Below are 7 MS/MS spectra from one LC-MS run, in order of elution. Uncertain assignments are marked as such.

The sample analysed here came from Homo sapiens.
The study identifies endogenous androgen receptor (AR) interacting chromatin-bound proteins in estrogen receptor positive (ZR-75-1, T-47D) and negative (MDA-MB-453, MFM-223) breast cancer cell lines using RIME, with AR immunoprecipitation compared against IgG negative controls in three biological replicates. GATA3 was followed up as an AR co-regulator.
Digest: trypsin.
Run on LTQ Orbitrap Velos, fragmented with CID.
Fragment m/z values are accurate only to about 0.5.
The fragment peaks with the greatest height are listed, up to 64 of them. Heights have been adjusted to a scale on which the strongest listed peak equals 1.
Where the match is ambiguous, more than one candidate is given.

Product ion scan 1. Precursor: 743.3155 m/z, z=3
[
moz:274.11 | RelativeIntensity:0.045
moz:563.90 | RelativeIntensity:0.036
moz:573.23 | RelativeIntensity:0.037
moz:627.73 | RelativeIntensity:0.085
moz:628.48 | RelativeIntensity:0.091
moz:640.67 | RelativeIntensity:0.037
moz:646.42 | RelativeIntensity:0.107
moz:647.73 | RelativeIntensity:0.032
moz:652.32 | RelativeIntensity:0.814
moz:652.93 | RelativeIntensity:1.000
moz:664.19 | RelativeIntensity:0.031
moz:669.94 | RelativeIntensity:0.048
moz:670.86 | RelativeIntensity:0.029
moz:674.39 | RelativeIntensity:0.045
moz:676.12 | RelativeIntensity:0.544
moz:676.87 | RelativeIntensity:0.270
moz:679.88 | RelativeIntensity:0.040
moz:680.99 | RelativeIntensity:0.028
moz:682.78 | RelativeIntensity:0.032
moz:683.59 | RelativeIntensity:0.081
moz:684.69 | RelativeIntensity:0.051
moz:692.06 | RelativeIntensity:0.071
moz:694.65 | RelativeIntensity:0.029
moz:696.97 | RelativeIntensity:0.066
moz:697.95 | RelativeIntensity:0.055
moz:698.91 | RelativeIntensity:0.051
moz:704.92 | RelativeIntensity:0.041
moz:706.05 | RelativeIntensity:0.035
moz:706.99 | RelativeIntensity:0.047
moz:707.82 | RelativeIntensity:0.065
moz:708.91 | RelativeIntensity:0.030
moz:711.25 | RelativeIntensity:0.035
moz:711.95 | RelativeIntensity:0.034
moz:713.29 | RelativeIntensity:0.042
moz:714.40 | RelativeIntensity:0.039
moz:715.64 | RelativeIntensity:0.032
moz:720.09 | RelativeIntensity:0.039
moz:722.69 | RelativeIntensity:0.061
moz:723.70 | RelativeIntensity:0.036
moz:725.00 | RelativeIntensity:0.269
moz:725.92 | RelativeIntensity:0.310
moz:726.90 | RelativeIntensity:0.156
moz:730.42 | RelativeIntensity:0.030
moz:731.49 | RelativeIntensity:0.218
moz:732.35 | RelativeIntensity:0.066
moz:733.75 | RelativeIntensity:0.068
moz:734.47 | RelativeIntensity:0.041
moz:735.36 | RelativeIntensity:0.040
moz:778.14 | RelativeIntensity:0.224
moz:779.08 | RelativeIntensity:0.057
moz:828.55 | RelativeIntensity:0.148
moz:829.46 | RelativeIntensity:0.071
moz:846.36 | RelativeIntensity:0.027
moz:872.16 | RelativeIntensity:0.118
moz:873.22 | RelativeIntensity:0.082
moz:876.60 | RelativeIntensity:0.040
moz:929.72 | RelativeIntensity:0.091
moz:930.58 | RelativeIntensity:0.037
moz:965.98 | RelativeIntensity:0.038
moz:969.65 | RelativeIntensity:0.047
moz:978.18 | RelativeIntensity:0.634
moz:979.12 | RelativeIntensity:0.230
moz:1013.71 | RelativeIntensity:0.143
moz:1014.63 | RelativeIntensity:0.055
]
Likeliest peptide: SDAPDSTGDQPGLHQDNSSN[+0.9840]GK (confidence 0.65); SDAPDSTGDQPGLHQDN[+0.9840]SSNGK (confidence 0.15)
Annotation for the first candidate: 274.11 = b3 | 573.23 = b6 | 627.73 = y12(2+) | 652.32 = y19(3+) | 674.39 = b7 | 676.12 = y20(3+) | 692.06 = y13(2+) | 713.29 = b8-H2O | 731.49 = b8 | 732.35 = b8 isotope | 778.14 = y15(2+) | 828.55 = y16(2+) | 846.36 = b9 | 872.16 = y17(2+) | 929.72 = y18(2+) | 978.18 = y19(2+) | 1013.71 = y20(2+)

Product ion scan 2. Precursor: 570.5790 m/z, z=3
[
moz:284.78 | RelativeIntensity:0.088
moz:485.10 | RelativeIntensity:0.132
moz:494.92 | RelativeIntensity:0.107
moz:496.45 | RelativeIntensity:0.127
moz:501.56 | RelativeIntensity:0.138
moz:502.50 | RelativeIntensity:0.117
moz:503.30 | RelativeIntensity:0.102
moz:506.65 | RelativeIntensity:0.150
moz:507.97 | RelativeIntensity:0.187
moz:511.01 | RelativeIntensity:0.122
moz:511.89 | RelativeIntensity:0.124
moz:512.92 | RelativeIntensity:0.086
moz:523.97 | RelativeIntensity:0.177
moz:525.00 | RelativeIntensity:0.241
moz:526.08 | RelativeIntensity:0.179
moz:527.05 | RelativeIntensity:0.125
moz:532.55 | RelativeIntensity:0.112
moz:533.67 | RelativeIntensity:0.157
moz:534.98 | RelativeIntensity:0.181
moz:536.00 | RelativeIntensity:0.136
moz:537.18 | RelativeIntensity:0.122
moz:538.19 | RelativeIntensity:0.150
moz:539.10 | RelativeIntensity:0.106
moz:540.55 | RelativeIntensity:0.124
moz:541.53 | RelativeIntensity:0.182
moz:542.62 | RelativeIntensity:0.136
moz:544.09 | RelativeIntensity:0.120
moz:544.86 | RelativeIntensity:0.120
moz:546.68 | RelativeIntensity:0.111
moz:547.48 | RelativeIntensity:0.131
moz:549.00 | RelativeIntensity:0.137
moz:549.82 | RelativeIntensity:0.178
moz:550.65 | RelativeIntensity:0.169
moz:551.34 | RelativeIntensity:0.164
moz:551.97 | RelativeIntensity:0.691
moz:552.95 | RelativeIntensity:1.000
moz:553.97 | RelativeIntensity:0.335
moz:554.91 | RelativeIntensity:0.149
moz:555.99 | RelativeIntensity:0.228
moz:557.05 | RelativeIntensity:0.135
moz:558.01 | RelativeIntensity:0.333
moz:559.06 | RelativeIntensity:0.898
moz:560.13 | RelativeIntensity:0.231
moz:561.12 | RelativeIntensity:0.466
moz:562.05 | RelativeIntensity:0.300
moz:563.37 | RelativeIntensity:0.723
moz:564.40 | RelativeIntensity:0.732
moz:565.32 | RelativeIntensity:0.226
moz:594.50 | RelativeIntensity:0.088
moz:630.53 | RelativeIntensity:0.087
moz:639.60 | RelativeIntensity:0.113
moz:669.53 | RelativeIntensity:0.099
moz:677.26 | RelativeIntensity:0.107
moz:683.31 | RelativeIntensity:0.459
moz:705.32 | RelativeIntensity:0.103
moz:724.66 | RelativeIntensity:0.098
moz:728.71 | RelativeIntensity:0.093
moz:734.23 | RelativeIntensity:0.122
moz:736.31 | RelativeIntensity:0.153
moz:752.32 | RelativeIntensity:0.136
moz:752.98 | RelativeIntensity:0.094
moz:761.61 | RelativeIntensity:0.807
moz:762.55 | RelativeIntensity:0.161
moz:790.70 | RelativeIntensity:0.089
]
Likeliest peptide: unknown

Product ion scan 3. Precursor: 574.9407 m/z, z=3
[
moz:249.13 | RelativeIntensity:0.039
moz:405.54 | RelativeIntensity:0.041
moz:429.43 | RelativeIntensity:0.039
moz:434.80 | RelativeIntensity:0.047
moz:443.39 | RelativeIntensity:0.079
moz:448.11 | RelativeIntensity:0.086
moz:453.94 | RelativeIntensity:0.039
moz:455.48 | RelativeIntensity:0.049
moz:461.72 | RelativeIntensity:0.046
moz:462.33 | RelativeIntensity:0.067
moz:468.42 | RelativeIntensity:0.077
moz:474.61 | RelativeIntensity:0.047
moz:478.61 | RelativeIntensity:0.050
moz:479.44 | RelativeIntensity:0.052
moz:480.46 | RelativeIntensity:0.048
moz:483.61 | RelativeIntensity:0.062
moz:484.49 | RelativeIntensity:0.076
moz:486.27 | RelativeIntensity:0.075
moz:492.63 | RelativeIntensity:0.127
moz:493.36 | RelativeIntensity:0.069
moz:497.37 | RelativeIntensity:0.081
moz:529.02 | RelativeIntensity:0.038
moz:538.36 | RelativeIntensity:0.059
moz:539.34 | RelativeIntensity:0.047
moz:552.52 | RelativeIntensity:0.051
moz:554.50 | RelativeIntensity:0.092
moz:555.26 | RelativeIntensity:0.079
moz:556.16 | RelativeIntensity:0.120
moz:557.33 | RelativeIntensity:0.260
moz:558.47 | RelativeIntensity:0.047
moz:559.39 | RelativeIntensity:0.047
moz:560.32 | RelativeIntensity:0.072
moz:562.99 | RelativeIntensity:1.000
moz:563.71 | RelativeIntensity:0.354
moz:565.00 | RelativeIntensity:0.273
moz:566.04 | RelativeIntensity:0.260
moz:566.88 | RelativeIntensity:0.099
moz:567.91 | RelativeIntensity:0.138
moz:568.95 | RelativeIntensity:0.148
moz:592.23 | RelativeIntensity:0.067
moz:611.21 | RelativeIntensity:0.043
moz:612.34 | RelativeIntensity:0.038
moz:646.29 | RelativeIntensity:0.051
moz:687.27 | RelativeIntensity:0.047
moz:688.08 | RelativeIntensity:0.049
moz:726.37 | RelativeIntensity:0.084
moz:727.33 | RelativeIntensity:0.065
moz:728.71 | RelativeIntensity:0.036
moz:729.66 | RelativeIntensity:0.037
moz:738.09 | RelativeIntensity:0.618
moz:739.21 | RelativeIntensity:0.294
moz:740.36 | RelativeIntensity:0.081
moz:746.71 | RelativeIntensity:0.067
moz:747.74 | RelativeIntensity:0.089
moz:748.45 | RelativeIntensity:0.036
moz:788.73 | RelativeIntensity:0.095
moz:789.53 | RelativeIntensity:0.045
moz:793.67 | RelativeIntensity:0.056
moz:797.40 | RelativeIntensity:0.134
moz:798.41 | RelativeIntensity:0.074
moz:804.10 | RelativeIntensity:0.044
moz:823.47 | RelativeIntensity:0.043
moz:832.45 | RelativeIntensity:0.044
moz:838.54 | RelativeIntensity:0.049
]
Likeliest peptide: unknown

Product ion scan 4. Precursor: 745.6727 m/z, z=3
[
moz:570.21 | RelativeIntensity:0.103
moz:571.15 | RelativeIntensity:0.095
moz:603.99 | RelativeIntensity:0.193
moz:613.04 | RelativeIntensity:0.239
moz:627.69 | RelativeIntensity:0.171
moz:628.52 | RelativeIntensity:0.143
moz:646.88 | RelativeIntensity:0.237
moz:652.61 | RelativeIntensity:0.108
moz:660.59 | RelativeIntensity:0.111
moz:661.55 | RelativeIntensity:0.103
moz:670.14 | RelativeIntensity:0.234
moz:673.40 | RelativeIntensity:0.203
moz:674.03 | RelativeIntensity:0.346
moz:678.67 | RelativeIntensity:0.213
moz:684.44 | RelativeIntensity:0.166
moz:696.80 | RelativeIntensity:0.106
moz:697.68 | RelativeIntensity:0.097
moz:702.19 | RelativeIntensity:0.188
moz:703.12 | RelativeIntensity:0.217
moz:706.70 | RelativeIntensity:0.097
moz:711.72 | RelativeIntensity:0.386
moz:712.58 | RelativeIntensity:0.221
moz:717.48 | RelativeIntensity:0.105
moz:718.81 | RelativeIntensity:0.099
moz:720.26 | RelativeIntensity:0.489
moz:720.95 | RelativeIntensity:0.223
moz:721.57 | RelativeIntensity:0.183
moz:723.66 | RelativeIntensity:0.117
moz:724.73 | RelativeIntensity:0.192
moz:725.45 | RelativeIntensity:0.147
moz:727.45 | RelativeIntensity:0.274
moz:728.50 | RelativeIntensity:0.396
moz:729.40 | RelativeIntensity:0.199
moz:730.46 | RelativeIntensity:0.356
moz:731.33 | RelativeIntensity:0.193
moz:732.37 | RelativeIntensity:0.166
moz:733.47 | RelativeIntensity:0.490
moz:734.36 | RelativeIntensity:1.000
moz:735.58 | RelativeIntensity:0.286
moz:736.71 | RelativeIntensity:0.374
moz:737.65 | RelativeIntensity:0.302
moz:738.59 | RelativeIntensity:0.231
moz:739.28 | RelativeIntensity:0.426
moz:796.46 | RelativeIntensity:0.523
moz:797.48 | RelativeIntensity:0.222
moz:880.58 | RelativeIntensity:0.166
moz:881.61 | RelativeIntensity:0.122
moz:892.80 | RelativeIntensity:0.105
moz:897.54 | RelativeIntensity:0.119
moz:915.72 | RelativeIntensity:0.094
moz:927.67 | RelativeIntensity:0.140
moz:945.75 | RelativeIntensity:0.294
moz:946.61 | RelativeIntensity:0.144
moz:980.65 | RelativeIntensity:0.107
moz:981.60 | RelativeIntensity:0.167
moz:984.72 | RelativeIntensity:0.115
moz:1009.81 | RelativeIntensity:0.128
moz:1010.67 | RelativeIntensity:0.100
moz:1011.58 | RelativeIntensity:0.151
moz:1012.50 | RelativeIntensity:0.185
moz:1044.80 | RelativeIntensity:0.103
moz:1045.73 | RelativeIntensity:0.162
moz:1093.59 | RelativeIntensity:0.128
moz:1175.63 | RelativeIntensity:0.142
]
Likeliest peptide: LHISPSNMTN[+0.9840]QNTPEYMEK (confidence 0.50); LHISPSNMTNQN[+0.9840]TPEYMEK (confidence 0.25); LHISPSNMTNQ[+0.9840]NTPEYMEK (confidence 0.20)
Annotation for the first candidate: 570.21 = y4 or y9(2+) | 613.04 = b11(2+) | 627.69 = y10(2+) | 720.26 = b13(2+) | 796.46 = y6 | 797.48 = y6 isotope | 880.58 = b8 | 892.80 = y15(2+) | 897.54 = y7 | 980.65 = b17(2+) | 981.60 = b9 | 1011.58 = y8

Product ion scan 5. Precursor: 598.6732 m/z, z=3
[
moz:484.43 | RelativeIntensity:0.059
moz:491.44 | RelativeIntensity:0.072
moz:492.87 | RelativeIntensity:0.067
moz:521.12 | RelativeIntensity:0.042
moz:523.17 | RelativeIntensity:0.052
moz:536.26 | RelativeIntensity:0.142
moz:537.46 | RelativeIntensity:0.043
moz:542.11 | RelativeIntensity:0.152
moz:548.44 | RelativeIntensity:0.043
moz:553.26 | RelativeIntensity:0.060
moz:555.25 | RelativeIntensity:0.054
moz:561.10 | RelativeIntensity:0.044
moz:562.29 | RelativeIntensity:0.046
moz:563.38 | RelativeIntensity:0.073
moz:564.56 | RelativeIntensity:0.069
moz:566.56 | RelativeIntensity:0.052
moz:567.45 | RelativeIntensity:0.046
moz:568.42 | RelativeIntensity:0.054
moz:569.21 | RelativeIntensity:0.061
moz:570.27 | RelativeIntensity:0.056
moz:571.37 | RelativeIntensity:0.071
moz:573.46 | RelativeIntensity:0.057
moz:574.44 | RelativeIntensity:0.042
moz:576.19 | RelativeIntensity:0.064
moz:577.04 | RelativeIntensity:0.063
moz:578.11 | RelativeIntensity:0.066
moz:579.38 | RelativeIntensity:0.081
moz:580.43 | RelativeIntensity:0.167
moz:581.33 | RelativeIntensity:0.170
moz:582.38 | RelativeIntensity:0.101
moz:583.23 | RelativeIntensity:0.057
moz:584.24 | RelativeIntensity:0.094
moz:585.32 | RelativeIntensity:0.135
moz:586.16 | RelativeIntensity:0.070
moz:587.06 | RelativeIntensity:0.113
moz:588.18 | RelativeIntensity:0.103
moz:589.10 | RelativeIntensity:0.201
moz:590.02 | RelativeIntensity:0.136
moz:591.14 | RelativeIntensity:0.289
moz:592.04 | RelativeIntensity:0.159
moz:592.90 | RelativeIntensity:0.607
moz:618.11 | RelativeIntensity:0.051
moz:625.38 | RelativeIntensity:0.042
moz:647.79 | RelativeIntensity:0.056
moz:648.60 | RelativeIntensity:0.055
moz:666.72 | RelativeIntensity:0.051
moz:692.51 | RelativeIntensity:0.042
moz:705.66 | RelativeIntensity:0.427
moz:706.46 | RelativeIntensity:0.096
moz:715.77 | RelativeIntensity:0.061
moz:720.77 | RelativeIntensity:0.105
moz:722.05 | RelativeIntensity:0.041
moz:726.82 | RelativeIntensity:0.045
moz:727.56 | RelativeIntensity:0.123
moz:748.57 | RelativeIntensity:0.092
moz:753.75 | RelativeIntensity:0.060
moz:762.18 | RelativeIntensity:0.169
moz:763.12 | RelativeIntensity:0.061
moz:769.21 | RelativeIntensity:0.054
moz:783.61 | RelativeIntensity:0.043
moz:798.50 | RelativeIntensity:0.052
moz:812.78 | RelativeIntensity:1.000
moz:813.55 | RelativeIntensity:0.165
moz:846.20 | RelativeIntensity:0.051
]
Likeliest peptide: no peptide assigned

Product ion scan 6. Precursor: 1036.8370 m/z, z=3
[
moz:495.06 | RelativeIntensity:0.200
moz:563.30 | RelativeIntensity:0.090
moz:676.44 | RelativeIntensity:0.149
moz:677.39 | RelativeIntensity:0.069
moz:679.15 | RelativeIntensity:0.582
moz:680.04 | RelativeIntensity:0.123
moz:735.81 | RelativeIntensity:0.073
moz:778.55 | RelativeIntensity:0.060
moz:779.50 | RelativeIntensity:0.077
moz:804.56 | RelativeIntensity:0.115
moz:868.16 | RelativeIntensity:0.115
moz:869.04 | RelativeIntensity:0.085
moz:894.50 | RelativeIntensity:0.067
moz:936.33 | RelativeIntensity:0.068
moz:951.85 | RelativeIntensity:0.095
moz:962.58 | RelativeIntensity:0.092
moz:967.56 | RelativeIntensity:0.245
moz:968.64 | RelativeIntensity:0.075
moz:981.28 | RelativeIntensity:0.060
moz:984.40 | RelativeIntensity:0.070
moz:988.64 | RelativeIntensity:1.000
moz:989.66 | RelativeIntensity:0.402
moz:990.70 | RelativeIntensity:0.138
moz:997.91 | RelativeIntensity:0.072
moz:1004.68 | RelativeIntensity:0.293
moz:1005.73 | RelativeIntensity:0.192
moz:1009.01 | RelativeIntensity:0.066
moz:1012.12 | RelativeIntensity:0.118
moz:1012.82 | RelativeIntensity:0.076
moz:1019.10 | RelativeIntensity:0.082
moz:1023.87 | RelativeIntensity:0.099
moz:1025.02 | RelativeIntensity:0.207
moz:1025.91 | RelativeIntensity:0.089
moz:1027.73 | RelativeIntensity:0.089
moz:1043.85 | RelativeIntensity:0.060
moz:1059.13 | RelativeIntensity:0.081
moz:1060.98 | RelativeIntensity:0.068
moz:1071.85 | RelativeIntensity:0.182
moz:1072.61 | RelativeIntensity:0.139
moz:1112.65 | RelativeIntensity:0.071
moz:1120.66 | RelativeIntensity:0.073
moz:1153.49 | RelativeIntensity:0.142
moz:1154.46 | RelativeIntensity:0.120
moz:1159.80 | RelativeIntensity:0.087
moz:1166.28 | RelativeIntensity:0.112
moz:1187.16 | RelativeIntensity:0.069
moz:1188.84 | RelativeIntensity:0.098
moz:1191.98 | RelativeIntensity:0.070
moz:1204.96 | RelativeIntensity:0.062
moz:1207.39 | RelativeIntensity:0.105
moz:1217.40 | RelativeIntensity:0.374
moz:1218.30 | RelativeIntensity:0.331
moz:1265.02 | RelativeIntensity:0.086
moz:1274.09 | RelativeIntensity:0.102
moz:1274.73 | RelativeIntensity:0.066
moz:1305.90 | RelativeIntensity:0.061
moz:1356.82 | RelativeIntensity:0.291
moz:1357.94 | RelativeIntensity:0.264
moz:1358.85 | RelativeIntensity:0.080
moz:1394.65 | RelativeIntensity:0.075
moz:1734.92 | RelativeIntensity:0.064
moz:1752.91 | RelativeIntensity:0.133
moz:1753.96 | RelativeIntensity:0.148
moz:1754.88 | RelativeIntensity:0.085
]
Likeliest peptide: AYEQALQYS[+79.9663]PYGSTLPASLPLGSASVTTR (confidence 0.80); AYEQALQYSPYGS[+79.9663]TLPASLPLGSASVTTR (confidence 0.05)
Annotation for the first candidate: 495.06 = y10(2+) | 563.30 = b5 | 676.44 = b6 | 677.39 = b6 isotope | 679.15 = y14(2+) | 735.81 = y15(2+) | 778.55 = y8 | 804.56 = b7 | 868.16 = b15-H2O(2+) | 967.56 = b8 | 968.64 = b8 isotope | 988.64 = y10 | 989.66 = y10 isotope | 1012.12 = b19-H3PO4(2+) | 1071.85 = y21(2+) | 1153.49 = y22(2+) | 1166.28 = b21(2+) | 1188.84 = y12 | 1217.40 = y23(2+) | 1274.09 = y24(2+) or b24(2+) | 1356.82 = y14 | 1357.94 = y14 isotope | 1394.65 = b11 | 1734.92 = b15-H2O | 1752.91 = b15 | 1753.96 = b15 isotope

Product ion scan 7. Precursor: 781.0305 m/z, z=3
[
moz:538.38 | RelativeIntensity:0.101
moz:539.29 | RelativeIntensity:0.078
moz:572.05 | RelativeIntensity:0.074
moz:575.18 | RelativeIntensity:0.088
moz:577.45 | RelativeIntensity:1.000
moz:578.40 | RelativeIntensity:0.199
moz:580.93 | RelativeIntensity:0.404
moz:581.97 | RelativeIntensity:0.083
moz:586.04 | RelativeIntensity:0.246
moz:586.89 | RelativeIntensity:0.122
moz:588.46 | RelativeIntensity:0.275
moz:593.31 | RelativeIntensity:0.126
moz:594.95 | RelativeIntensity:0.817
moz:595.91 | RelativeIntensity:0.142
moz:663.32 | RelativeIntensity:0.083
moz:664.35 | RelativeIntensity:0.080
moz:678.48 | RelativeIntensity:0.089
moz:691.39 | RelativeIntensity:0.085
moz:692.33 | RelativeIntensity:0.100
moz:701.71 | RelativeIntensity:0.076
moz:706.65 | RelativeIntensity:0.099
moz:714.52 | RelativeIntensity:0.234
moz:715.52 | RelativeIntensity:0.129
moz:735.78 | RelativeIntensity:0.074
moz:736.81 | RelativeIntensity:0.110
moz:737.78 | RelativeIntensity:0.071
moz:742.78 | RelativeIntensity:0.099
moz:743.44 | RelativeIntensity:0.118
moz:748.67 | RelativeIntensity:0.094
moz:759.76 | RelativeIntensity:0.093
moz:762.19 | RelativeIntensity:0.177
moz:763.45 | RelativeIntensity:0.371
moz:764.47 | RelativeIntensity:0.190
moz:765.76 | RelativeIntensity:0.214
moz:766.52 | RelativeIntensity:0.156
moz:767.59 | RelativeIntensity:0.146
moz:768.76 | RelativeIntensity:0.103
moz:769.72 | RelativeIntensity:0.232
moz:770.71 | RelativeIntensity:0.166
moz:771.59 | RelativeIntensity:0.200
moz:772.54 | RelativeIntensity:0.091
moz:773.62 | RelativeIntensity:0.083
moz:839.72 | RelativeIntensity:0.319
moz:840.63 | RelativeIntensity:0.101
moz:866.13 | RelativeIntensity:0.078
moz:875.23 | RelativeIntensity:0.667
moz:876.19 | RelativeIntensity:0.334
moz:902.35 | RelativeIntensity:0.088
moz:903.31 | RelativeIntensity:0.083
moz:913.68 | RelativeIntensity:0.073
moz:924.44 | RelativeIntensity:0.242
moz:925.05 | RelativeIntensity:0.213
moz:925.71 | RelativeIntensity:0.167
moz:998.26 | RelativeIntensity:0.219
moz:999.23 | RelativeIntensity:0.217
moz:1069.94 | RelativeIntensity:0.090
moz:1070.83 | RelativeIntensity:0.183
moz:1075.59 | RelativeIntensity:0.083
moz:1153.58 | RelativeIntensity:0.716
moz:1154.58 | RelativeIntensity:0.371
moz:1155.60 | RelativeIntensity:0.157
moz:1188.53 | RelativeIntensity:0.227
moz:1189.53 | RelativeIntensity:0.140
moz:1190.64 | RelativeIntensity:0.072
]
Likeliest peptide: unknown